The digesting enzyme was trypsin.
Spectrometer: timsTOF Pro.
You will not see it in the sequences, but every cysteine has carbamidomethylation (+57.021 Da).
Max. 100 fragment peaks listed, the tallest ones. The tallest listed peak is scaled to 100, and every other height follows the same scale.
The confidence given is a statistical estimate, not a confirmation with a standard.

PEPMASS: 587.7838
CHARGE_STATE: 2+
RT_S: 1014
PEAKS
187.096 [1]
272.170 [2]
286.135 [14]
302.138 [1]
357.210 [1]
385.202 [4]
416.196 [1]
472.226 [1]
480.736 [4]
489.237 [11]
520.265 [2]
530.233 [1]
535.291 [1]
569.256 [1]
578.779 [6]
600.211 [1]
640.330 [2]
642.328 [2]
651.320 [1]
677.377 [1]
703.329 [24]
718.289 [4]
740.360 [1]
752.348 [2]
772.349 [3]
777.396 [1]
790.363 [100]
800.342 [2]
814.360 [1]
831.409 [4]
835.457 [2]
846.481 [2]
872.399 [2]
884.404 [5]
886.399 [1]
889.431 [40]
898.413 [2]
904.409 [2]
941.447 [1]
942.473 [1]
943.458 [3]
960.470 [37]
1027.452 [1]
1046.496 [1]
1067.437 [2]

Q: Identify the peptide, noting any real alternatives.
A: DVAVSDVANER
P(correct): 0.99

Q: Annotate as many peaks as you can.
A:
| m/z | ion |
|---|---|
| 286.135 | b3 |
| 357.210 | a4 |
| 385.202 | b4 |
| 472.226 | y9-NH3++ |
| 480.736 | y9++ |
| 489.237 | y4 |
| 569.256 | b6-H2O |
| 578.779 | p-H2O++ |
| 703.329 | y6 |
| 772.349 | y7-H2O |
| 790.363 | y7 |
| 872.399 | y8-NH3 |
| 889.431 | y8 |
| 960.470 | y9 |